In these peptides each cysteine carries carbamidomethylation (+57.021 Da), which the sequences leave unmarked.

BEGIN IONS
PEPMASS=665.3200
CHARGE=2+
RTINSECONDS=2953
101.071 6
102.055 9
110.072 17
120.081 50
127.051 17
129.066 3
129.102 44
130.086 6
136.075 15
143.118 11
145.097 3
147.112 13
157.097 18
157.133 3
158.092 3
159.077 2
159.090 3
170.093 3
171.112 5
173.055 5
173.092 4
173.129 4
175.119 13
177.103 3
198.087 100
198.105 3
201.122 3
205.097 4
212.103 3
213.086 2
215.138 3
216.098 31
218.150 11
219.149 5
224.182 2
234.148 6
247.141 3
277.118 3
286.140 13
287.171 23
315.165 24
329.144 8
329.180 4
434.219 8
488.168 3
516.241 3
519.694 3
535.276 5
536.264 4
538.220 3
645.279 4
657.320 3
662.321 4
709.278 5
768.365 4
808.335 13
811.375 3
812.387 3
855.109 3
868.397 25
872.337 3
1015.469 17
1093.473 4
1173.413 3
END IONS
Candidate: [+43.0058]-TAVFGFETSEAK
Certainty: 0.99
Alternatives: nothing close
Elemental formula: C59H88N14O21; Calculated mass: 1328.6248 Da; Mass error: +0.5 ppm; Neutral mass: 1328.625 Da; Order taken from the database: T1-A2, F6-E7, S9-E10
Peak assignments: 102.055 is imm(E); 120.081 is imm(F); 129.102 is y1-H2O; 130.086 is y1-NH3; 143.118 is AV-CO internal; 147.112 is y1; 171.112 is AV internal; 177.103 is FG-CO internal; 198.087 is b2-H2O; 201.122 is y2-NH3; 205.097 is FG internal; 216.098 is b2; 218.150 is y2; 219.149 is VF-CO internal; 247.141 is VF internal; 277.118 is FE internal; 287.171 is a3; 315.165 is b3; 329.180 is y3-H2O; 434.219 is y4; 535.276 is y5; 811.375 is y7; 868.397 is y8; 1015.469 is y9

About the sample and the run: Sample species: Homo sapiens. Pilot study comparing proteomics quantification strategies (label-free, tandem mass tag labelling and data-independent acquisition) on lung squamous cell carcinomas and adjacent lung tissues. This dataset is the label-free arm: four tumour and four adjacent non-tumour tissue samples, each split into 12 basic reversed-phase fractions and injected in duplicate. Experimental condition: material: lung tissue; clinical group: lung squamous cell carcinoma tumor; method: label-free LC-MS/MS, Q Exactive, basic reversed-phase fractionation; fraction: bRPLC fraction 12. For digestion, trypsin was used. Fragmented by HCD.